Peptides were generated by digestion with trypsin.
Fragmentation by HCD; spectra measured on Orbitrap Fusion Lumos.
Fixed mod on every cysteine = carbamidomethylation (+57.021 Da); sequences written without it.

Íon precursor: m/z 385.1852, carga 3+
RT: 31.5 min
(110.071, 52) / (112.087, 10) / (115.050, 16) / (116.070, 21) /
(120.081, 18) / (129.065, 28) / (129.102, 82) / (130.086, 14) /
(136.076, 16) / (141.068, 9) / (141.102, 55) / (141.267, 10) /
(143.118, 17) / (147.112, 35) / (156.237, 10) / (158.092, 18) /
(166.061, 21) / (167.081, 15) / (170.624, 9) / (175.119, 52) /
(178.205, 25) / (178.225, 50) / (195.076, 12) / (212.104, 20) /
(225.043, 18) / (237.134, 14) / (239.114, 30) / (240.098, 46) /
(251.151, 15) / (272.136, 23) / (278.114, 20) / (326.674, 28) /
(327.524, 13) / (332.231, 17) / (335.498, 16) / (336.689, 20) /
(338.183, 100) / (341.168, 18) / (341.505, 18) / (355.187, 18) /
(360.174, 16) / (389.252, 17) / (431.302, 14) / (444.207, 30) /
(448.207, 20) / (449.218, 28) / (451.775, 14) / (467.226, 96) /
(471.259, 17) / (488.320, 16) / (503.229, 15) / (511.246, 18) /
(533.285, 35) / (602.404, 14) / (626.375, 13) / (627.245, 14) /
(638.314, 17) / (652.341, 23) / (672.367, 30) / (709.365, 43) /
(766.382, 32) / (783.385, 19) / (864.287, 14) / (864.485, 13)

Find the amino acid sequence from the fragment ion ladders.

Neutral precursor mass: 1152.534 Da, from m/z 385.1852 at charge 3+.

y ladder from the C-terminus, baseline water + proton = 19.018:
y1 175.119: +156.101 = R
y2 338.183: +163.064 = Y
y3 467.226: +129.043 = E
y? 709.365: +242.139 = maybe E + L/I, or K + N; order not shown
y? 766.382: +57.017 = G
Remaining mass between the last y ion and MH+: 387.16 = a gap of unknown composition

Combined: <gap 387.16>G<gap 242.139>EYR. These steps give only the mass of each gap.

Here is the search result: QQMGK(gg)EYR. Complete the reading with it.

QQM weighs 387.158, for the gap of 387.16.
K(gg) weighs 242.138, for the gap of 242.139.
Peptide mass: 1152.535 Da (calculated).

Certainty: 0.99
Peak annotations: imm R-NH3 112.087 | imm Y 136.076 | y1-NH3 158.092 | y1 175.119 | b2-H2O 239.114 | b2-NH3 240.098 | y2 338.183 | y4^2 355.187 | a3 360.174 | y6^2 449.218 | y3 467.226 | y4 709.365 | y5 766.382